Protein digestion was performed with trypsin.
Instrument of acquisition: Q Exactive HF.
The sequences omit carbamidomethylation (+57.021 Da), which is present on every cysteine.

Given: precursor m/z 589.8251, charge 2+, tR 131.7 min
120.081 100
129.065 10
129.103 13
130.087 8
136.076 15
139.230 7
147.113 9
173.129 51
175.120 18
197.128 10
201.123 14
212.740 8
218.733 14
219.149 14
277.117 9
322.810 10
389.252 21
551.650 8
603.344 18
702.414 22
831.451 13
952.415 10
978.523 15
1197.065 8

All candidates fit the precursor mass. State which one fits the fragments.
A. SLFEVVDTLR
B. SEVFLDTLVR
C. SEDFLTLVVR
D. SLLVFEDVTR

A fits best. The matched b and y ions number 7 for A, 2 for B, 1 for C and 3 for D.

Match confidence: 0.99
Peak labels: 120.081 immonium F | 173.129 a2 | 175.120 y1 | 201.123 b2 | 277.117 int. FE | 389.252 y3 | 603.344 y5 | 702.414 y6 | 831.451 y7 | 978.523 y8